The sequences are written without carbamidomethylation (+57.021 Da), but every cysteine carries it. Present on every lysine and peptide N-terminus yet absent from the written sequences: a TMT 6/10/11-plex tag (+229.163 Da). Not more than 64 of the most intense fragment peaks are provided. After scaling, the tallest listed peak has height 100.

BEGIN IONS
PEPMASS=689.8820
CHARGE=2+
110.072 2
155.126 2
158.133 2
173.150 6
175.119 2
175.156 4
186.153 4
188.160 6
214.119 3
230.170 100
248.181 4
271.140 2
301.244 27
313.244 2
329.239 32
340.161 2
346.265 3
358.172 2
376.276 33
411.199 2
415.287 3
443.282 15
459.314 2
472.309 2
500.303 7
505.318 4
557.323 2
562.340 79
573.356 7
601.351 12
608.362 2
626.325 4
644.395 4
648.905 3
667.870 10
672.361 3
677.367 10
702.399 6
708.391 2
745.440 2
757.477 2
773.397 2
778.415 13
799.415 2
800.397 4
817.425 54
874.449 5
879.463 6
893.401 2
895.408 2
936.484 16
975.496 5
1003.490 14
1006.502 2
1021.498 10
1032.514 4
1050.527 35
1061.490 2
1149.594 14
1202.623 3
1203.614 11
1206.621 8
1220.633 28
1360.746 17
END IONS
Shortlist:
  VNGTTDGEK [0.99]
Molecular formula: C52[13C]8H101N13[15N]2O21 | Theoretical neutral mass: 1377.7506 Da | Intensity explained: 73% | Bonds covered: 8 of 8 | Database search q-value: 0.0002 | Source protein: Serine-aspartate repeat-containing protein E (sdrE, Q932F7) | Species: Staphylococcus aureus | Order taken from the database: none
Peaks accounted for:
- 230.170: cleaved tag
- 301.244: a1+
- 329.239: b1+
- 376.276: y1+
- 415.287: a2+
- 443.282: b2+
- 472.309: a3+
- 500.303: b3+
- 505.318: y2+
- 562.340: y3+
- 573.356: a4+
- 601.351: b4+
- 677.367: y4+
- 702.399: b5+
- 778.415: y5+
- 799.415: b6-H2O+
- 800.397: b6-NH3+
- 817.425: b6+
- 874.449: b7+
- 879.463: y6+
- 936.484: y7+
- 975.496: a8+
- 1003.490: b8+
- 1032.514: y8-H2O+
- 1050.527: y8+

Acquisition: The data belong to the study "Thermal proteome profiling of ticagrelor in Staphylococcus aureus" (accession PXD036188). The origin of the sample is Staphylococcus aureus. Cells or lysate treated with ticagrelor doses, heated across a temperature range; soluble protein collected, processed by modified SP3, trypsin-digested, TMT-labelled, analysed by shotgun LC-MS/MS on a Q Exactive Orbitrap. Conditions of this sample: tmt mix: ticagrelor doses and temperatures (2D thermal proteome profiling). The protease here was trypsin. The peptides were measured on Q Exactive.